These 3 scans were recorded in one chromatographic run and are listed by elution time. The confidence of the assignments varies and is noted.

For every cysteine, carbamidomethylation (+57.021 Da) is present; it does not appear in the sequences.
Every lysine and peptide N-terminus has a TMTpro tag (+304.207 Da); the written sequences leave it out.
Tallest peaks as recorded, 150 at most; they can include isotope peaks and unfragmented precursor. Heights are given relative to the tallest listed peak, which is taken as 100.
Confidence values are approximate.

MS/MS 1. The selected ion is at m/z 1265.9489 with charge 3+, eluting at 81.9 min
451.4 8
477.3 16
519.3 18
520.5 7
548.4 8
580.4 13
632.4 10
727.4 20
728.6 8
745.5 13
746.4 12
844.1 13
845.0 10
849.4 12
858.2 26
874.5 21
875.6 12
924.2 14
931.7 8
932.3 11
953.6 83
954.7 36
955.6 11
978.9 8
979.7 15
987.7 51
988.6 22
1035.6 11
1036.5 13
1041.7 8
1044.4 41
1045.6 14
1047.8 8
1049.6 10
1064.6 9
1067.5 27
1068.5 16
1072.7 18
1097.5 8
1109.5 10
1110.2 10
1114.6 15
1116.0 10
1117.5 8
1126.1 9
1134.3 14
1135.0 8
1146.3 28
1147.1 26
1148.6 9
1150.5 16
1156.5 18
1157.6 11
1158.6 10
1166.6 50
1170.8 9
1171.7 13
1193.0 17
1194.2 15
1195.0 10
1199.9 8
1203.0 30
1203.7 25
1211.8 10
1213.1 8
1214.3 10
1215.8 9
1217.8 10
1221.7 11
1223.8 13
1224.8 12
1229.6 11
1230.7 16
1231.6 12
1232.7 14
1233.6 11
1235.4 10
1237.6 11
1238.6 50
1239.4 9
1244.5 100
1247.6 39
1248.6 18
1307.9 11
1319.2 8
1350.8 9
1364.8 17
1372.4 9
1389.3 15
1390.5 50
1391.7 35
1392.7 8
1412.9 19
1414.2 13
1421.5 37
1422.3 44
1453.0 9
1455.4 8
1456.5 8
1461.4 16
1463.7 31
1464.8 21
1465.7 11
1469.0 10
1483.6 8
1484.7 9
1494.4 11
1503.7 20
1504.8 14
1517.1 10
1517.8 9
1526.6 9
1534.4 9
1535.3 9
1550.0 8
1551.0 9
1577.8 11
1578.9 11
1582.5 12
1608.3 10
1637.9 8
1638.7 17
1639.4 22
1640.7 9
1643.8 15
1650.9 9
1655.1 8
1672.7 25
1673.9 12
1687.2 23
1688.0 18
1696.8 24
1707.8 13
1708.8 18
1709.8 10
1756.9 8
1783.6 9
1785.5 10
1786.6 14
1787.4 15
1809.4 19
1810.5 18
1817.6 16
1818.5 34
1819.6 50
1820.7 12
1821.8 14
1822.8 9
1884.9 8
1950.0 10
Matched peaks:
- 451.4: y1
- 580.4: y2
- 727.4: y3
- 953.6: y5
- 1067.5: y6
- 1230.7: y7
- 1390.5: y8
- 1503.7: y9
- 1650.9: y10
- 1707.8: y11
- 1166.6: y16++
- 1582.5: y23++
- 1638.7: y24++
- 519.3: b2
- 632.4: b3
- 745.5: b4
- 874.5: b5
- 1463.7: b10
- 924.2: b13++
- 987.7: b14++
- 1044.4: b15++
- 1203.0: b18++
- 1364.8: b20++
- 1421.5: b21++
- 1608.3: b24++
- 1672.7: b25++
- 1461.4: y21++ or b22-H2O++
- 520.5: b2 13C
- 728.6: y3 13C
- 875.6: b5 13C
- 954.7: y5 13C
- 1068.5: y6 13C
- 1231.6: y7 13C
- 1464.8: b10 13C
- 1504.8: y9 13C
Peptide matches: {"VDILENQTMDN[Deamidated]HMQLGM[Oxidation]ICYNPEFEK picked at isotope +1": 0.70, "VDILENQTMDNHMQLGM[Oxidation]ICYN[Deamidated]PEFEK picked at isotope +1": 0.05, "VDILENQTMDNHMQ[Deamidated]LGM[Oxidation]ICYNPEFEK picked at isotope +1": 0.05, "something else": 0.20}

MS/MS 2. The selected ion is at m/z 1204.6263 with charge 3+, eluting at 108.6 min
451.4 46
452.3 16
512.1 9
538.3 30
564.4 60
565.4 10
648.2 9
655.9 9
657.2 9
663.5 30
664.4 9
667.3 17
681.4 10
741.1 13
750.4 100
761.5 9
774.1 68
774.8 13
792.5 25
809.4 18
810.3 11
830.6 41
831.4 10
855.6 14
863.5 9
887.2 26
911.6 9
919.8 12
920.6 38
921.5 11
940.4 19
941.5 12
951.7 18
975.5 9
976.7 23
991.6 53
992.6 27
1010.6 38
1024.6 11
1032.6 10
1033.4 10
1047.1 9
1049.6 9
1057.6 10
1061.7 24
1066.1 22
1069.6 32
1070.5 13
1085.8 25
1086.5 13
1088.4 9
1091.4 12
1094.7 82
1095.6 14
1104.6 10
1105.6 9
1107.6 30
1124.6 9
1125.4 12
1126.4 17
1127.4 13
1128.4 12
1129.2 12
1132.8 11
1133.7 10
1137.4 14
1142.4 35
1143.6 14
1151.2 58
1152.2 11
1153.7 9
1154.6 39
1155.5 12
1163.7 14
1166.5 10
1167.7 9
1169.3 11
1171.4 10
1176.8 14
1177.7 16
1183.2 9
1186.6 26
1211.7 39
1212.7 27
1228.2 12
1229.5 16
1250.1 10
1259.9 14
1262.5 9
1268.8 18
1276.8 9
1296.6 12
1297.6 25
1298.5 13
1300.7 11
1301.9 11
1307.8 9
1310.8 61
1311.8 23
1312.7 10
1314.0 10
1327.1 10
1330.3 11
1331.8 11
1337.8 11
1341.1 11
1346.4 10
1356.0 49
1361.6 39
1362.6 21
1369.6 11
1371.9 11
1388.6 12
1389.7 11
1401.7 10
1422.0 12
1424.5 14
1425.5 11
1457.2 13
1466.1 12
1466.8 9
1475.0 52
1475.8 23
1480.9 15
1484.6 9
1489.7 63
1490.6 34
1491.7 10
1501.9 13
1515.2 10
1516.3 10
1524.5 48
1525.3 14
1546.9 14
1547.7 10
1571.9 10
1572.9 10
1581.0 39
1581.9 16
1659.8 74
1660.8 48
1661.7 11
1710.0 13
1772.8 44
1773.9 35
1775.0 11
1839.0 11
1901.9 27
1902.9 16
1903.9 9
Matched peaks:
- 451.4: y1
- 564.4: y2
- 663.5: y3
- 792.5: y4
- 920.6: y5
- 991.6: y6
- 1154.6: y7
- 1211.7: y8
- 1480.9: y11
- 741.1: y11++
- 1710.0: y13
- 855.6: y13++
- 1839.0: y14
- 976.7: y15++
- 1061.7: y17++
- 1516.3: y24++
- 681.4: b3
- 809.4: b4
- 940.4: b5
- 1069.6: b6
- 1361.6: b8
- 1489.7: b9
- 1659.8: b11
- 830.6: b11++
- 1772.8: b12
- 1901.9: b13
- 951.7: b13++
- 1066.1: b15++
- 1094.7: b16++
- 1151.2: b17++
- 1346.4: b21++
- 1475.0: b23++
- 1524.5: b24++
- 1581.0: b25++
- 1310.8: y9 or b20++
- 565.4: y2 13C
- 664.4: y3 13C
- 810.3: b4 13C
- 921.5: y5 13C
- 941.5: b5 13C
- 992.6: y6 13C
- 1070.5: b6 13C
- 1155.5: y7 13C
- 1212.7: y8 13C
- 1362.6: b8 13C
- 1490.6: b9 13C
- 1660.8: b11 13C
- 1773.9: b12 13C
- 1902.9: b13 13C
Peptide matches: {"FQTQMEEYQGLLENN[Deamidated]GLVGYAQEVLK picked at isotope +1": 0.80, "FQTQMEEYQGLLEN[Deamidated]NGLVGYAQEVLK picked at isotope +1": 0.10}

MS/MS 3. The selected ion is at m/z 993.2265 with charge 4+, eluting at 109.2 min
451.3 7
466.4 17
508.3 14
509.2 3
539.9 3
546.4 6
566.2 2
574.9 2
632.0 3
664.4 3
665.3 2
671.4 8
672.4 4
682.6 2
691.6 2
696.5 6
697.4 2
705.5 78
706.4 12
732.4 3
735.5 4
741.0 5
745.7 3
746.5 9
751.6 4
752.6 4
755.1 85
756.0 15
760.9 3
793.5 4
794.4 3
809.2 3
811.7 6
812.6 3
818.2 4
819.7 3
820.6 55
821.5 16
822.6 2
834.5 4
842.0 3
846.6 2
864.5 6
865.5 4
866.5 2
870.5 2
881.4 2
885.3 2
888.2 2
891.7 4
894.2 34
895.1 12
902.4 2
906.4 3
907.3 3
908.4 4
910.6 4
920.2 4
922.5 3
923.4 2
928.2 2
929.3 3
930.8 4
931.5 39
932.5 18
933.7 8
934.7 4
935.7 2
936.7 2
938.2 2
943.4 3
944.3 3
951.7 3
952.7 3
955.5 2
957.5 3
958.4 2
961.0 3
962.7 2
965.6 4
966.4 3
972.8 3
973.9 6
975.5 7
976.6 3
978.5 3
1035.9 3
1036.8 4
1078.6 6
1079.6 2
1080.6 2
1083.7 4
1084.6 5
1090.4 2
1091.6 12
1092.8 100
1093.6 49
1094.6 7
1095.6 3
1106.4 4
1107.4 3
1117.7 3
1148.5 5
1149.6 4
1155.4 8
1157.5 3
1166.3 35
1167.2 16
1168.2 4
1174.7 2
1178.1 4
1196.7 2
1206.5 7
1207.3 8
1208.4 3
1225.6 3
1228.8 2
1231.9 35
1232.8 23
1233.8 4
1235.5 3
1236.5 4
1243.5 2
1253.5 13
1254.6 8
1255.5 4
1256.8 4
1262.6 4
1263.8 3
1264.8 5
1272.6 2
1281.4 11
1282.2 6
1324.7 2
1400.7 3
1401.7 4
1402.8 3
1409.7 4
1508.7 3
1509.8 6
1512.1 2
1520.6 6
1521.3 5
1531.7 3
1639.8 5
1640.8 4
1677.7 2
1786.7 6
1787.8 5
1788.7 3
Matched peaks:
- 451.3: y1
- 508.3: y2
- 671.4: y3
- 834.5: y4
- 931.5: y5
- 466.4: y5++
- 1078.6: y6
- 1092.8: y16++
- 1166.3: y17++
- 1231.9: y18++
- 1281.4: y19++
- 664.4: b3
- 735.5: b4
- 864.5: b5
- 978.5: b6
- 1091.6: b7
- 1148.5: b8
- 1262.6: b9
- 1409.7: b10
- 705.5: b10++
- 1508.7: b11
- 755.1: b11++
- 1639.8: b12
- 820.6: b12++
- 1786.7: b13
- 894.2: b13++
- 509.2: y2 13C
- 672.4: y3 13C
- 932.5: y5 13C
- 1079.6: y6 13C
- 1149.6: b8 13C
- 1640.8: b12 13C
- 1787.8: b13 13C
Peptide matches: {"DEDAENLGNFVMFPAN[Deamidated]GNIDLM[Oxidation]YFPYYGK": 0.80, "DEDAENLGNFVMFPANGN[Deamidated]IDLM[Oxidation]YFPYYGK": 0.10}
The fragments leave the site open.

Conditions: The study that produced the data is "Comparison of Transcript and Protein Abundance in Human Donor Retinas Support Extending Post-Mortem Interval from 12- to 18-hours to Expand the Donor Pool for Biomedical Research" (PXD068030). Species of origin: Homo sapiens. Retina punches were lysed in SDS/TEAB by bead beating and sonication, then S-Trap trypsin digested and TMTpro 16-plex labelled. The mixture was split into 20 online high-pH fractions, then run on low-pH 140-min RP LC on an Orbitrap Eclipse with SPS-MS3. The digest was prepared with trypsin. Data were collected with CID fragmentation on Orbitrap Eclipse. Fragment masses are of low resolution, good to about 0.5 m/z.